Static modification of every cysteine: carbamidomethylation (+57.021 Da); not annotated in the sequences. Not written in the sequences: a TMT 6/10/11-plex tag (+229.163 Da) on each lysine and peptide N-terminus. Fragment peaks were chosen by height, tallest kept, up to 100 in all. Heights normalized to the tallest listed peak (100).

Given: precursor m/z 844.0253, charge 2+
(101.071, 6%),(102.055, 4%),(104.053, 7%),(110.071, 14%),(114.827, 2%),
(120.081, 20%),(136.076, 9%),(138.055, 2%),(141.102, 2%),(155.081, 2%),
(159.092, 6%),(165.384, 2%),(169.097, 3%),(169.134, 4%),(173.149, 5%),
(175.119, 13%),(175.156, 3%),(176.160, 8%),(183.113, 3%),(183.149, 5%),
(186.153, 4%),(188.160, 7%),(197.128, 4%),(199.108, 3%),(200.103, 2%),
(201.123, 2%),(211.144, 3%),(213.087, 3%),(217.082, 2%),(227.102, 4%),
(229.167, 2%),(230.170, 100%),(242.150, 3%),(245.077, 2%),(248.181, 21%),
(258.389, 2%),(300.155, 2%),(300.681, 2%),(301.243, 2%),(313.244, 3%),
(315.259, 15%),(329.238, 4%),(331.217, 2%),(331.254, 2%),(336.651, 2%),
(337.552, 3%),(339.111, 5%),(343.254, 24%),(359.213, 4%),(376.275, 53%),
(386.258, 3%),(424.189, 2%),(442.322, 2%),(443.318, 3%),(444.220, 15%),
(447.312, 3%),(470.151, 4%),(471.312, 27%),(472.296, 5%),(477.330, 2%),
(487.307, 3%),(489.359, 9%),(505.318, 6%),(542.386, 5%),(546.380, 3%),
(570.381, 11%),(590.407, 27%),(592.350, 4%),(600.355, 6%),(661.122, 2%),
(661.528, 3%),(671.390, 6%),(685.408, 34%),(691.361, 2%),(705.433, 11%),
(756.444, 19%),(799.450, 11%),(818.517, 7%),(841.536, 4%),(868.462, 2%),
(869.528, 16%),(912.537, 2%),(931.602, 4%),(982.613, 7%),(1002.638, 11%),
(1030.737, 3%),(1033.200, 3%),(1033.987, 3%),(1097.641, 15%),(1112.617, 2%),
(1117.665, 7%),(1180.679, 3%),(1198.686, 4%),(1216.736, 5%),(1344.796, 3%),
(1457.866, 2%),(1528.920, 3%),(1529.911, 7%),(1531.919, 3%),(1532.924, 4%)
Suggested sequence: LQVDALIDTIK (99%)
Mods: only the fixed ones; Formula: C71[13C]8H137N15[15N]2O22; Error: +1.6 ppm; Matched intensity: 58%; Cleavages seen: 10 of 10; Source protein: Unconventional myosin-XVIIIa (Myo18a, Q9JMH9); Neutral mass: 1686.036 Da; Residues the ladder does not order: none
Interpreted peaks: [(101.071, "imm Q"), (217.082, "int DT"), (230.170, "intact tag"), (300.155, "int DAL"), (315.259, "a1"), (343.254, "b1"), (376.275, "y1"), (443.318, "a2"), (471.312, "b2"), (489.359, "y2"), (542.386, "a3"), (570.381, "b3"), (590.407, "y3"), (600.355, "y9-17(2+)"), (685.408, "b4"), (705.433, "y4"), (756.444, "b5"), (818.517, "y5"), (841.536, "a6"), (869.528, "b6"), (931.602, "y6"), (982.613, "b7"), (1002.638, "y7"), (1097.641, "b8"), (1117.665, "y8"), (1180.679, "b9-18"), (1198.686, "b9"), (1216.736, "y9"), (1344.796, "y10")]

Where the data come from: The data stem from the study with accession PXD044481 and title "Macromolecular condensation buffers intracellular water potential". organism=Mus musculus. Recorded for this sample: material: primary lung fibroblasts; tmt channels: control, hypoosmotic, hyperosmotic, low temperature, high temperature (duplicates) mixed in one run. The protein sample was treated with trypsin for digestion. Fragmentation was carried out by HCD, with Q Exactive as the instrument.